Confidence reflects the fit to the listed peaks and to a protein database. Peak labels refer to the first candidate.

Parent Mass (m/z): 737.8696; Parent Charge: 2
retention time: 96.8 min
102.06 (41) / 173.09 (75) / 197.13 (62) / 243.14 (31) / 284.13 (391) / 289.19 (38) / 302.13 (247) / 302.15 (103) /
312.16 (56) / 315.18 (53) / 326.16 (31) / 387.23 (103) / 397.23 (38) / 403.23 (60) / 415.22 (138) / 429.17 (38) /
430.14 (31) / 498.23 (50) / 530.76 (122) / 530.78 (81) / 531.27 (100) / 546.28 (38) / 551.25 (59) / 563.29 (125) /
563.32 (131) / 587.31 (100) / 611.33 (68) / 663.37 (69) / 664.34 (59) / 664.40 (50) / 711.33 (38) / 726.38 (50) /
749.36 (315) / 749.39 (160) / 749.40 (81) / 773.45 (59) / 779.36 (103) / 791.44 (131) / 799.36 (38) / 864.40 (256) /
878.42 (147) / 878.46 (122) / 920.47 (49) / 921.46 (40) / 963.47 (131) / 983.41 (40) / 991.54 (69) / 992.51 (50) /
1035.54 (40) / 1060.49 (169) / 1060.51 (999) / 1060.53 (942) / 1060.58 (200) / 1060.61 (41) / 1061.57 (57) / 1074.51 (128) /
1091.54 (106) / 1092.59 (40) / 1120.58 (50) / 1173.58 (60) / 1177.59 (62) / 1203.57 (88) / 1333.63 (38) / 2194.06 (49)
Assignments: 102.06 imm(E); 173.09 b2; 284.13 b3-H2O; 302.13 b3; 415.22 b4; 498.23 int. PVDW; 530.76 y8++; 563.29 y4; 587.31 y9++; 611.33 b6; 726.38 b7; 749.36 y5; 864.40 y6; 963.47 y7; 1060.51 y8; 1173.58 y9
Sequence: ATELPVDWPQYR
Assignment confidence: near certain
Other possibilities: n/a
PTMs: none | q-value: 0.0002

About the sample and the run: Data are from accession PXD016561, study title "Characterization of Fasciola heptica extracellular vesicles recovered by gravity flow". The sample was taken from Fasciola hepatica. Extracellular vesicles from 5 h adult worm excretory-secretory culture, concentrated by gravity flow dialysis (1000 kDa) and 0.2 µm filtered; in-solution trypsin digestion, C18 stage tip, nanoLC-ESI-MS/MS on Orbitrap Fusion, Mascot/Scaffold search. Conditions of this sample: material: extracellular vesicles from excretory-secretory products; time: adult stage, 5 h culture; extract: gravity flow dialysis isolation. For digestion, trypsin was used.